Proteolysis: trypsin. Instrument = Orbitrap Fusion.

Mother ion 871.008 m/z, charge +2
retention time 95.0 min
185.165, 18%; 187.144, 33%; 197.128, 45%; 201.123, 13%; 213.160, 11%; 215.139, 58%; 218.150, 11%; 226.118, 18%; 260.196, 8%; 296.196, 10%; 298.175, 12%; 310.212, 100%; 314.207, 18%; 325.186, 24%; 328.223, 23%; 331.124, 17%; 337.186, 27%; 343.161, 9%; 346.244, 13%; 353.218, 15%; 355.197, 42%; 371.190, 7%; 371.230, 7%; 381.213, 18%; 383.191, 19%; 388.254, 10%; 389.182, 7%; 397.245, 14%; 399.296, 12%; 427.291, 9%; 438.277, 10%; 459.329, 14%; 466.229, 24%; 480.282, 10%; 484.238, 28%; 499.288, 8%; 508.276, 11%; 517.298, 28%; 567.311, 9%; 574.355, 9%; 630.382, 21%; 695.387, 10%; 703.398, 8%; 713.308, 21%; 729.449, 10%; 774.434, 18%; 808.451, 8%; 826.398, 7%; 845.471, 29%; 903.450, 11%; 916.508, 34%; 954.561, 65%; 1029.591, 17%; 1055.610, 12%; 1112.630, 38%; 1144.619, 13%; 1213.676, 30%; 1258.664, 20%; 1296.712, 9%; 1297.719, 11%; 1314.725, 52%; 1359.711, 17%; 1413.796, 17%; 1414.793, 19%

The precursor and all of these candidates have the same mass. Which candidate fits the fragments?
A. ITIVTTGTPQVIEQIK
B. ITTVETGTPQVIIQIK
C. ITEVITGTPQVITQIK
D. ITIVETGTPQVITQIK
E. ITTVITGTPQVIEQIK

A fits best.

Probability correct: 99%
Matched peaks:
mz,ion
310.21,b3-H2O
954.56,y8
215.14,b2
1314.73,y12
197.13,b2-H2O
1112.63,y10
187.14,a2
1213.68,y11
517.30,y4
325.19,int(PQV)
328.22,b3
630.38,y5
1414.79,y13 isotope
226.12,int(PQ)
185.17,int(IV-CO)
314.21,int(TIV)
1413.80,y13
201.12,int(VT)
1055.61,y9
399.30,a4
213.16,int(IV)
1297.72,y12-H2O isotope
296.20,int(TIV-H2O)
388.25,y3
729.45,y6
1296.71,y12-H2O
427.29,b4
567.31,int(PQVIE)
499.29,y4-H2O
260.20,y2
371.19,int(IEQ)
371.23,y3-NH3